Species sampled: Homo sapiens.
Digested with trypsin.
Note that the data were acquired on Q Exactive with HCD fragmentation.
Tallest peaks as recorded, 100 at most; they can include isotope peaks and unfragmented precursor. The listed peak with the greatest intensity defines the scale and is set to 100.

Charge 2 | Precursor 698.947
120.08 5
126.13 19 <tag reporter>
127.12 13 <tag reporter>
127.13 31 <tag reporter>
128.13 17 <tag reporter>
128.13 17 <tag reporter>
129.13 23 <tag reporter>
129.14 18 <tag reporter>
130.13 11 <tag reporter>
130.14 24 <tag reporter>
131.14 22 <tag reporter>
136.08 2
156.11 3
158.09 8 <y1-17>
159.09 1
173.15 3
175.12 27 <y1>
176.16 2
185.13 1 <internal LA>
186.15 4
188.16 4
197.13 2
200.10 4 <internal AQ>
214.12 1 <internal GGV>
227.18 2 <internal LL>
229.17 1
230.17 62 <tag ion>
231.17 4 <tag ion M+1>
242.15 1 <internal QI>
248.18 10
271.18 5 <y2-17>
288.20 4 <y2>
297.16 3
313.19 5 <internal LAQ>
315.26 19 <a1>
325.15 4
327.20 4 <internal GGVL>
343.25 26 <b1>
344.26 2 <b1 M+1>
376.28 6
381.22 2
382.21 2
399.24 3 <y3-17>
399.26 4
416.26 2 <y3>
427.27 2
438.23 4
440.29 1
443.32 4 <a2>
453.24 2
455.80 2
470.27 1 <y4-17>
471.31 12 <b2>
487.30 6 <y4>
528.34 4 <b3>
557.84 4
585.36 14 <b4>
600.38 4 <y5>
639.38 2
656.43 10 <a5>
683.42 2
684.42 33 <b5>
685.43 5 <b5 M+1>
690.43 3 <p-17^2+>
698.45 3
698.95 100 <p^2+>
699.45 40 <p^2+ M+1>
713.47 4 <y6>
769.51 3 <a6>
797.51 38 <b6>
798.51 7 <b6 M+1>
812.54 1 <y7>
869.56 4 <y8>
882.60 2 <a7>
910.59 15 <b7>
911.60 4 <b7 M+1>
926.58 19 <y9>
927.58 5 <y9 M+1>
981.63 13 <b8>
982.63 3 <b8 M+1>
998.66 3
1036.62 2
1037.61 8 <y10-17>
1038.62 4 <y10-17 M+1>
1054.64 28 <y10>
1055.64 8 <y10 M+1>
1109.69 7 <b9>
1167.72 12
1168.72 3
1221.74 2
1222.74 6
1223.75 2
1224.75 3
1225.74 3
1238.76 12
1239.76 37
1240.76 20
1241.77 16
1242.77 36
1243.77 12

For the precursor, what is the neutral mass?
1395.879 Da, where the mass equals 2 times (m/z − 1.00728).

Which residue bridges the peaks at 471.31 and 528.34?
Observed difference: 57.03. Matching residue: glycine (G). Residue mass: 57.02.

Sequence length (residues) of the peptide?
Residue count: 11.

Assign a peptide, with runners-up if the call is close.
[TMT6plex]-LQGGVLLAQIR
P(correct): 0.99

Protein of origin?
Lysosomal acid phosphatase (ACP2, P11117), residues 255 to 265.

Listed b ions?
b1, b2, b3, b4, b5, b6, b7, b8 and b9.

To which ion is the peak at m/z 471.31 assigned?
The peak at m/z 471.31 comes from b2, that is, the first 2 residues (LQ), charge 1+.